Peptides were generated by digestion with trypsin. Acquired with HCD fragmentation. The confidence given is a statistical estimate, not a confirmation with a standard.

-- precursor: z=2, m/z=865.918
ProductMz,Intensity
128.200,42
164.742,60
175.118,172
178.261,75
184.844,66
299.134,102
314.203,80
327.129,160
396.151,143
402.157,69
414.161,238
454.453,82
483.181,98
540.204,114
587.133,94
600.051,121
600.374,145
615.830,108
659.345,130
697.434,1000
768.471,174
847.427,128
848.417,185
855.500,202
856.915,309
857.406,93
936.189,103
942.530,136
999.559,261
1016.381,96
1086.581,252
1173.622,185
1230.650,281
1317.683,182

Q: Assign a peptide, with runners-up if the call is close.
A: [Gln->pyro-Glu]-QGSASSGSSGSSAPPSIKR
How sure: almost certain
Close rivals: -

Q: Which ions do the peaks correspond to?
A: 175.118 (y1), 299.134 (a4), 327.129 (b4), 396.151 (b5-H2O), 414.161 (b5), 483.181 (b6-H2O), 540.204 (b7-H2O), 600.374 (y5), 615.830 (y13^2), 659.345 (y14^2), 697.434 (y6), 768.471 (y7), 855.500 (y8), 856.915 (precursor-H2O^2), 857.406 (precursor-NH3^2), 942.530 (y9), 999.559 (y10), 1016.381 (b13-H2O), 1086.581 (y11), 1173.622 (y12), 1230.650 (y13), 1317.683 (y14)

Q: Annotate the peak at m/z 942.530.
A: The peak at m/z 942.530 is y9: the last 9 residues (SSAPPSIKR), charge 1+.

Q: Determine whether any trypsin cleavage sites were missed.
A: Missed cleavage count: 1; located after K18.

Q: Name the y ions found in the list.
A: y1, y5, y6, y7, y8, y9, y10, y11, y12, y13 and y14.